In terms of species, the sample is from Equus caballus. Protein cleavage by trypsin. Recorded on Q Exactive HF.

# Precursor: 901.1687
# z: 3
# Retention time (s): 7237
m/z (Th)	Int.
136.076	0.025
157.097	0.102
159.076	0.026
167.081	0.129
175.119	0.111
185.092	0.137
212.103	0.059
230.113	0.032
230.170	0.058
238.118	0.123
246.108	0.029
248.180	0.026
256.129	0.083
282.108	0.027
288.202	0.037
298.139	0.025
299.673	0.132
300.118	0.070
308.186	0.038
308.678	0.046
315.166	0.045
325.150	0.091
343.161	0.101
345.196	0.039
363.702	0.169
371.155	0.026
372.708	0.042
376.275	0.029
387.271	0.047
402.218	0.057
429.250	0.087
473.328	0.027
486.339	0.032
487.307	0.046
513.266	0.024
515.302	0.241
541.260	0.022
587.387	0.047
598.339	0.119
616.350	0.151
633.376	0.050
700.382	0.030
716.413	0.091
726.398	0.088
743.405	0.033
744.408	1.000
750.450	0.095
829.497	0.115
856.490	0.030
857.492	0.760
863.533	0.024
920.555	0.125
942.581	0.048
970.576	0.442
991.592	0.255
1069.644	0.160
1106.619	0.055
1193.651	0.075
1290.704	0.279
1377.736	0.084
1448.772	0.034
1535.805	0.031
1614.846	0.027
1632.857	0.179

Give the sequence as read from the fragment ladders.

Neutral precursor mass: 2700.484 Da, from m/z 901.1687 at charge 3+.

y fragments, read from the C-terminus, starting with one water and one proton (19.018):
y1 175.119: +156.101 = R
y2 288.202: +113.083 = L/I
y3 387.271: +99.069 = V
y4 486.339: +99.068 = V
y5 587.387: +101.048 = T
y6 750.450: +163.063 = Y
y7 863.533: +113.083 = L/I
y8 920.555: +57.022 = G
y9 991.592: +71.037 = A
y10 1106.619: +115.027 = D
y11 1193.651: +87.032 = S
y12 1290.704: +97.053 = P
y13 1377.736: +87.032 = S
y14 1448.772: +71.036 = A
y15 1535.805: +87.033 = S
y16 1632.857: +97.052 = P
The last y ion falls 1068.63 short of MH+, which corresponds to residues left unassigned

Reading the b ions from the N-terminus, with a proton (1.007) as the start:
b1 345.196: +344.189 = D with the terminal +229.16
b2 402.218: +57.022 = G
b3 515.302: +113.084 = L/I
b4 616.350: +101.048 = T
b5 744.408: +128.058 = Q
b6 857.492: +113.084 = L/I
b7 970.576: +113.084 = L/I
b8 1069.644: +99.068 = V

With a calculated mass of 2700.490 Da, (+229.16)-DGLTQLLVPSASPSDAGLYTVVLR is the matched peptide. Telling L from I takes more than these masses.

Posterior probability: 99%
Peak assignments:
imm. Y: 136.08
internal PS-CO: 157.10
internal SA: 159.08
internal PS-H2O: 167.08
y1: 175.12
internal PS: 185.09
internal TQ-H2O: 212.10
internal TQ: 230.11
cleaved tag: 230.17
internal PSA-H2O: 238.12
internal SAS: 246.11
internal PSA: 256.13
internal PSD-H2O: 282.11
y2: 288.20
internal PSD: 300.12
internal PSAS: 343.16
b1: 345.20
internal PSDA: 371.16
y3: 387.27
b2: 402.22
y4: 486.34
a3: 487.31
b3: 515.30
internal PSDAGL: 541.26
y5: 587.39
b4-H2O: 598.34
b4: 616.35
a5: 716.41
b5-H2O: 726.40
b5: 744.41
y6: 750.45
a6: 829.50
b6: 857.49
y7: 863.53
y8: 920.56
a7: 942.58
b7: 970.58
y9: 991.59
b8: 1069.64
y10: 1106.62
y11: 1193.65
y12: 1290.70
y13: 1377.74
y14: 1448.77
y15: 1535.81
y16-H2O: 1614.85
y16: 1632.86